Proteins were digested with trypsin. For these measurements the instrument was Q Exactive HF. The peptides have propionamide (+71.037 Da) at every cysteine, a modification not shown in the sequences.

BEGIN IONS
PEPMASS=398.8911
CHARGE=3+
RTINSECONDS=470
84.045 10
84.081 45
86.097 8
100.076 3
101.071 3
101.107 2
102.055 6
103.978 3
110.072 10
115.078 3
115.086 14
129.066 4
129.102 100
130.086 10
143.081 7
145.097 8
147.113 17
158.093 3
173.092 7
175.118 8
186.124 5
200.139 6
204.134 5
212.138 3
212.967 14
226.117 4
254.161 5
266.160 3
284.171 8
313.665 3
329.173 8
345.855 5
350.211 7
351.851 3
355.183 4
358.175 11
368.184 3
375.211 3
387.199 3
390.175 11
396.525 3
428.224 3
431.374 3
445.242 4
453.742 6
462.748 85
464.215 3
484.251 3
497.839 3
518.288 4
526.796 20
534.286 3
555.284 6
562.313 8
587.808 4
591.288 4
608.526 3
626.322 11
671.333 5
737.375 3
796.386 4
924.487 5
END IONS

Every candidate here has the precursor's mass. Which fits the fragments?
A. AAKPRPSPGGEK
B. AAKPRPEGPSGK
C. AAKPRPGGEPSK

Choose B, AAKPRPEGPSGK.

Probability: 99%
Annotation: y1-H2O = 129.10 | y9++ = 462.75 | imm. K-NH3 = 84.08 | y10++ = 526.80 | y1 = 147.11 | a2 = 115.09 | imm. E-H2O = 84.05 | y1-NH3 = 130.09 | y11++ = 562.31 | b2 = 143.08 | imm. E = 102.06 | y9-H2O++ = 453.74 | y2 = 204.13 | y2-H2O = 186.12 | y7 = 671.33 | y9 = 924.49 | y5 = 445.24 | y10-NH3++ = 518.29 | y11+++ = 375.21 | imm. K = 101.11